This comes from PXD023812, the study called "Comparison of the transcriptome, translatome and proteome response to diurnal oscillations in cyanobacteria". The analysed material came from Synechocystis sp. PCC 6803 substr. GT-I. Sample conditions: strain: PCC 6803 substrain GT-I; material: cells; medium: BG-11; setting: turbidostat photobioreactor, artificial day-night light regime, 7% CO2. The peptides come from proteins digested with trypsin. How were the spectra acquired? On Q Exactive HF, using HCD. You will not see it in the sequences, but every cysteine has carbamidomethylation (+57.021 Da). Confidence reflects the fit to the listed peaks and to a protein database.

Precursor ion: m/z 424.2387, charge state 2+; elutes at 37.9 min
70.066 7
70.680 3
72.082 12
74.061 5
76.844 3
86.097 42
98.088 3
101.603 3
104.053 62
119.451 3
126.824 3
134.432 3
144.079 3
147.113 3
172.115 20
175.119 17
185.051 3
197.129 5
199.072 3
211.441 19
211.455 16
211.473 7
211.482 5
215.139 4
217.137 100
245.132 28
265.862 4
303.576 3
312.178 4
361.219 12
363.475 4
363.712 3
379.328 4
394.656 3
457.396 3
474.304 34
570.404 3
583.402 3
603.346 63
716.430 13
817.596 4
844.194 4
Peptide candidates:
  MLELSVR (confidence 99%)
Theoretical neutral mass: 846.4633 Da
Bond coverage: 5 of 6
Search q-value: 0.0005
Source protein: Serine/threonine-protein kinase B (spkB, P74297)
Protein positions: 277-283
Organism: Synechocystis sp.
Residues whose order the peaks leave open: S5-V6
Identified fragments:
72.082,Imm-V
86.097,Imm-L/I
104.053,Imm-M
175.119,y1
217.137,a2
245.132,b2
361.219,y3
474.304,y4
603.346,y5
716.430,y6